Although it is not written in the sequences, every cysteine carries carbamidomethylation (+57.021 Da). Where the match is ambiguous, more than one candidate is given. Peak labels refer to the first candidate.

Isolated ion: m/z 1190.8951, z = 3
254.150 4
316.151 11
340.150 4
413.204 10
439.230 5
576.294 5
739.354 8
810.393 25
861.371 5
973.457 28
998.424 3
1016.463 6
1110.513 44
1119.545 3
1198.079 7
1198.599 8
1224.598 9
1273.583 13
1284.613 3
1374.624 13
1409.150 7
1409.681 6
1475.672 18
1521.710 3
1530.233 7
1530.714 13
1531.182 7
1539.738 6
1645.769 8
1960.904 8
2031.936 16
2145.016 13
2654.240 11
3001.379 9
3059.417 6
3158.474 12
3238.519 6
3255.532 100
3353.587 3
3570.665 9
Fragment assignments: 576.29 y4, 739.35 y5, 810.39 y6, 973.46 y7, 1110.51 y8, 1273.58 y9, 1374.62 y10, 1475.67 y11, 1645.77 y13, 1960.90 y16, 2031.94 y17, 1016.46 y17(2+), 2145.02 y18, 1198.08 y20(2+), 2654.24 y23, 1409.15 y24(2+), 3059.42 y27, 3158.47 y28, 3255.53 y29, 316.15 b3, 413.20 b4, 1539.74 b15, 3238.52 y29-NH3, 1521.71 b15-H2O, 3570.67 prec, 254.15 internal PVG, 439.23 internal PVGGQ
Interpretation: TDVPVGGQYSGDHIIANNSGLTTYHYAYCLQR
ID confidence: firm
Precursor error: +0.0 ppm
Bond coverage: 18 of 31
From protein: Uncharacterized protein (NVIE_020100, A0A060HRW2)
Protein's organism: Nitrososphaera viennensis
Order not fixed by the main ion series: T1-V3, G6-Q8, S10-D12, H13-I14, N17-S19, G20-L21, C29-R32

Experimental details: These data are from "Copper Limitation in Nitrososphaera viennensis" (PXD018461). Sample from Nitrososphaera viennensis EN76. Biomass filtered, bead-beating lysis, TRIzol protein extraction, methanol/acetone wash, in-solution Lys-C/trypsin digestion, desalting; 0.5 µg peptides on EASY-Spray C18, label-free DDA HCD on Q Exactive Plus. Sample details: strain: EN76; material: cells; treatment: copper limitation (TETA chelator); time: 13 days; extract: TRIzol protein extract. The protease here was trypsin. The peptides were measured on Q Exactive Plus. Fragment peaks have been charge-reduced to 1+ wherever their charge could be determined.